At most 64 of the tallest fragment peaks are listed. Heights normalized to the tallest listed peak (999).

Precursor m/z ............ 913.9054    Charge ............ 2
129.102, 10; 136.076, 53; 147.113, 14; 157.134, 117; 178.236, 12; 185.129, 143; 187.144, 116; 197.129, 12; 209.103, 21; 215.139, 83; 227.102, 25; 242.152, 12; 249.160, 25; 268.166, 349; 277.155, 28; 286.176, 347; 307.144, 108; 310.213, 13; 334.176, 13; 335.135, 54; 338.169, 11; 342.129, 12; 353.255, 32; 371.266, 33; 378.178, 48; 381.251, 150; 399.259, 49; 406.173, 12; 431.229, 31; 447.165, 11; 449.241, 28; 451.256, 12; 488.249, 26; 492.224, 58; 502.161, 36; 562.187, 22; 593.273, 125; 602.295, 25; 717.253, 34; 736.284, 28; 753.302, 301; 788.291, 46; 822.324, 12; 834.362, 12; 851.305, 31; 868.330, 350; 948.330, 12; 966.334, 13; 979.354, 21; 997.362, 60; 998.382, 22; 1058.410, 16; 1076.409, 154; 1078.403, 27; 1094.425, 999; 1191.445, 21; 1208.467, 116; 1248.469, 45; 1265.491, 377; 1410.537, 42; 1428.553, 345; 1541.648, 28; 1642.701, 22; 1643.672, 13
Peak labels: 129.102 = y1-18, 136.076 = imm Y, 147.113 = y1, 157.134 = a2, 185.129 = b2, 187.144 = internal IT-28, 197.129 = internal IT-18, 215.139 = internal IT, 227.102 = internal PE, 249.160 = internal IY-28, 268.166 = b3-18, 277.155 = internal IY, 286.176 = b3, 307.144 = y2, 334.176 = internal IYG, 335.135 = internal YGN, 342.129 = internal PEN[+0.9840], 371.266 = a4, 378.178 = y3, 381.251 = b4-18, 399.259 = b4, 447.165 = internal C[+57.0215]TNA, 492.224 = y4, 502.161 = internal PEN[+0.9840]C[+57.0215], 593.273 = y5, 717.253 = internal PEN[+0.9840]C[+57.0215]TN, 753.302 = y6, 851.305 = y7-17, 868.330 = y7, 979.354 = y8-18, 1076.409 = y9-18, 1094.425 = y9, 1191.445 = y10-17, 1208.467 = y10, 1248.469 = y11-17, 1265.491 = y11, 1410.537 = y12-18, 1428.553 = y12, 1541.648 = y13
Sequence: AITIYGNPEN[+0.9840]C[+57.0215]TNAC[+57.0215]K (confidence 0.99)
Mods: deamidation on N10, carbamidomethylation on C11 and carbamidomethylation on C15 | Molecular formula: C75H119N21O28S2 | Monoisotopic mass: 1825.7975 Da | Precursor error: -0.7 ppm | Bond coverage: 13 of 15 | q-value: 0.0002 | Order not shown by the fragments: A1-I2, P8-E9

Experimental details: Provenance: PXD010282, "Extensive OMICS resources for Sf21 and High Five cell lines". Species in the dataset: Spodoptera frugiperda and Trichoplusia ni. Sample conditions: strain: High Five; material: cells; extract: tryptic peptides, high pH reversed-phase prefractionated; method: MaxQuant Andromeda peak list, HCD FTMS. Protease: trypsin. Processing: isotope clusters collapsed and converted to charge 1; other peaks left as measured.